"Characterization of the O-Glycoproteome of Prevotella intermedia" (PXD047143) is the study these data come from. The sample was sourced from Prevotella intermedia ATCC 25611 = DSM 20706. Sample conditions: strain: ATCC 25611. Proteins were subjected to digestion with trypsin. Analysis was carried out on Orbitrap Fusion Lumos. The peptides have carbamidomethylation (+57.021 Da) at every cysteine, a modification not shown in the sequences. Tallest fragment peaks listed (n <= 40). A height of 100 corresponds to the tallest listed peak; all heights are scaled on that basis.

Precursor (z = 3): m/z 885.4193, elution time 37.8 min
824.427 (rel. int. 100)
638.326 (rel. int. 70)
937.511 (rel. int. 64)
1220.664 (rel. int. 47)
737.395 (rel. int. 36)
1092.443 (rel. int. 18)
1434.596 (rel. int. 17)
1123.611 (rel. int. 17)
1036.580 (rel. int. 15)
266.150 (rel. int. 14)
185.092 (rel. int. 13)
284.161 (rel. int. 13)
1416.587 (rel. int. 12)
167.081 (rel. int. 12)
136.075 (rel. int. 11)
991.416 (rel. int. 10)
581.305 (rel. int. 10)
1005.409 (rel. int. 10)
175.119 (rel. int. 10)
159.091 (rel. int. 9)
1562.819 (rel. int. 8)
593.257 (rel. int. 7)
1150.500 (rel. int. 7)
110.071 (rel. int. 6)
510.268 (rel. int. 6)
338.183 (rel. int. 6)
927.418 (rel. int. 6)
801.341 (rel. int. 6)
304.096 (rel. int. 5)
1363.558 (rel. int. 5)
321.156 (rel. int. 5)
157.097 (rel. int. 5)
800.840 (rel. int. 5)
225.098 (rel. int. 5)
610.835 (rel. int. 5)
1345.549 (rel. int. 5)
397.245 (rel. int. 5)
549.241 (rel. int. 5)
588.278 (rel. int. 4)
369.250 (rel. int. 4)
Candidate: MGDNSYSIHSPSSAPSVISVGATAYR, 0.99
Error: -3.1 ppm; Intensity explained: 92%; Cleavages seen: 15 of 25; Order not shown by the fragments: M1-D3, N4-H9, P11-S13, T23-A24
Peak assignments: 175.119 y1+; 338.183 y2+; 510.268 y4+; 581.305 y5+; 638.326 y6+; 737.395 y7+; 824.427 y8+; 937.511 y9+; 1036.580 y10+; 1123.611 y11+; 1220.664 y12+; 610.835 y12++; 1562.819 y16+; 304.096 b3+; 1005.409 b9+; 1092.443 b10+; 1363.558 b13+; 1434.596 b14+; 321.156 y2-NH3+; 1345.549 b13-H2O+; 1416.587 b14-H2O+; 800.840 b16-H2O++; 157.097 int VG; 167.081 int SP-H2O; 185.092 int SP; 225.098 int HS; 266.150 int PSV-H2O; 284.161 int PSV; 397.245 int PSVI; 110.071 H immonium; 136.075 Y immonium; 801.341 b16-H2O++ 13C